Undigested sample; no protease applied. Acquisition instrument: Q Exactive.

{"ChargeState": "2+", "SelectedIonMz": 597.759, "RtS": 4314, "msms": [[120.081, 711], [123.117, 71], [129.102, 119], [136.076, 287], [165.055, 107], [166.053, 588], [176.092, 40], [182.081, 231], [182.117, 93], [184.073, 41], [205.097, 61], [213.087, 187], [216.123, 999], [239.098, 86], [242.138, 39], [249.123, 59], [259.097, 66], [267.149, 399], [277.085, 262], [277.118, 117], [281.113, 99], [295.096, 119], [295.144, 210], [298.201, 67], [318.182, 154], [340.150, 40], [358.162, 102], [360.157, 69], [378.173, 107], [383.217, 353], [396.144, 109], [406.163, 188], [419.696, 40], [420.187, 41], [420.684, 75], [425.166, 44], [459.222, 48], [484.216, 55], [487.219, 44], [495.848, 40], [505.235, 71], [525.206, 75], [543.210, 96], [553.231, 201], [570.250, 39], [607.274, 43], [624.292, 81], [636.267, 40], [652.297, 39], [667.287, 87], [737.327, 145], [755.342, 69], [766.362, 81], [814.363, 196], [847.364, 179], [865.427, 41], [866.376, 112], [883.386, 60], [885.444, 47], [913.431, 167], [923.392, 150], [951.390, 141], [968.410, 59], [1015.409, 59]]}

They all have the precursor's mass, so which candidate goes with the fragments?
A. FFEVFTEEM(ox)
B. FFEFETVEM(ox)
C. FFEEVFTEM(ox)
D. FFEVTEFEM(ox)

Answer: C (FFEEVFTEM(ox)). Tally of matched b and y ions: 3 for A, 3 for B, 7 for C and 4 for D.

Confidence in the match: high
Fragment ions:
| m/z | ion |
|---|---|
| 120.081 | immonium F |
| 166.053 | y1 |
| 267.149 | a2 |
| 277.085 | y2-18 |
| 295.096 | y2 |
| 295.144 | b2 |
| 340.150 | internal-EEV-18 |
| 358.162 | internal-EEV |
| 396.144 | y3 |
| 406.163 | internal-FEE |
| 525.206 | y4-18 |
| 543.210 | y4 |
| 553.231 | b4 |
| 652.297 | b5 |